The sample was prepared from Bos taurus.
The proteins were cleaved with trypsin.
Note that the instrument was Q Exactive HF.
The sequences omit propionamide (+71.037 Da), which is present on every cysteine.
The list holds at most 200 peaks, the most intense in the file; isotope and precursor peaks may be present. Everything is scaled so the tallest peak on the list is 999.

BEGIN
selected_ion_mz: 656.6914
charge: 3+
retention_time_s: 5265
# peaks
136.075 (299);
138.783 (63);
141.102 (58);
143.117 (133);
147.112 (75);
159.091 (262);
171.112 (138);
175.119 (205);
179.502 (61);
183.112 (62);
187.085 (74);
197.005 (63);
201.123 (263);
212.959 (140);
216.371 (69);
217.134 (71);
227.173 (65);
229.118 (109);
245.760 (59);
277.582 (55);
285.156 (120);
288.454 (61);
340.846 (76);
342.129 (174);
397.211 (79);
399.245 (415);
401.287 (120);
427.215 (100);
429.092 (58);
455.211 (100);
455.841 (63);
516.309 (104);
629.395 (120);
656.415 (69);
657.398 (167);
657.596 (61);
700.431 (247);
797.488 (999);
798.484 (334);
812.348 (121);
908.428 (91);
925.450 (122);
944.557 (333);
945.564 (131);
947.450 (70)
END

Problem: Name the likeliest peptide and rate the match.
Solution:
1. AVNWPEDIVFPALDILR | 0.99

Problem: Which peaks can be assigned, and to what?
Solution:
| m/z | ion |
|---|---|
| 175.119 | y1 |
| 401.287 | y3 |
| 516.309 | y4 |
| 629.395 | y5 |
| 700.431 | y6 |
| 797.488 | y7 |
| 399.245 | y7++ |
| 944.557 | y8 |
| 171.112 | b2 |
| 285.156 | b3 |
| 812.348 | b7 |
| 925.450 | b8 |
| 143.117 | a2 |
| 201.123 | int. DI-CO |
| 227.173 | int. IL |
| 229.118 | int. DI |
| 342.129 | int. PED |
| 455.211 | int. PEDI |
| 159.091 | imm. W |
| 798.484 | y7 13C |
| 945.564 | y8 13C |